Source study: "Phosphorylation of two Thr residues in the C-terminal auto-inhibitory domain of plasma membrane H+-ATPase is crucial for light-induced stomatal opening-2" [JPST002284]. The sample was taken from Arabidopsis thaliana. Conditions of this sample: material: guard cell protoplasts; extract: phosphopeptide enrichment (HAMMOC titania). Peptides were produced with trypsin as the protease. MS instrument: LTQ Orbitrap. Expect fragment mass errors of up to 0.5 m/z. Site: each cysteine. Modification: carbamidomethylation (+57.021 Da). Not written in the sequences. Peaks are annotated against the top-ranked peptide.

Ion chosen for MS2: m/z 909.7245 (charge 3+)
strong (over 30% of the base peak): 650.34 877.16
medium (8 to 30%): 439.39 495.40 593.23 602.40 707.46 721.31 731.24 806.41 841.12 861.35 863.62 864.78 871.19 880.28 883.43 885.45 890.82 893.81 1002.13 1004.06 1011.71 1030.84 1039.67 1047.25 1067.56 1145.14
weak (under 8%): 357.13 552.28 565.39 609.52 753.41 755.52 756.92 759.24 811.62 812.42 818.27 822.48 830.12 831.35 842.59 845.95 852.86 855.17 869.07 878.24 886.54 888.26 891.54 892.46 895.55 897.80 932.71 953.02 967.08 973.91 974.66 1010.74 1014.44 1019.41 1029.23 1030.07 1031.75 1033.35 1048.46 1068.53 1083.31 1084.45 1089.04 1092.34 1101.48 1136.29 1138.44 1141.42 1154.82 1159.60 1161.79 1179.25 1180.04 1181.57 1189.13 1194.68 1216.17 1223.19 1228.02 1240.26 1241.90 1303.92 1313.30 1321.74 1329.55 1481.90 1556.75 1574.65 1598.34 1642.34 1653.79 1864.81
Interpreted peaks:
mz,ion
439.39,y3
495.40,y5-H3PO4 or b4
552.28,y6-H3PO4
593.23,y5
609.52,y7-H3PO4
650.34,y6
707.46,y7
721.31,b6
731.24,b14²⁺
756.92,y15²⁺
806.41,y8
818.27,b7
822.48,y10-H3PO4
841.12,y17²⁺
861.35,a8
863.62,y9
864.78,y9 iso1
871.19,y19-H3PO4²⁺
877.16,precursor-H3PO4³⁺
1002.13,b20-H2O²⁺
1004.06,y21²⁺
1030.84,b21-H2O²⁺
1039.67,b21²⁺
1047.25,b10
1067.56,y11
1145.14,b24²⁺
1329.55,b13
1864.81,b18
Matches:
#1 AQNT(ph)PEPASAPANMLSFGGVGGPGS(ph)PR (99%)
Modified residues: phosphorylation on T4 and phosphorylation on S25 | Mass error: -1.6 ppm | Share of listed intensity explained: 53% | Backbone bonds with an ion: 13 of 26 | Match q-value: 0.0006 | Stretches of unproven order: A1-E6, A8-A10, P11-A12, L15-S16, F17-G18, P23-G24, S25-R27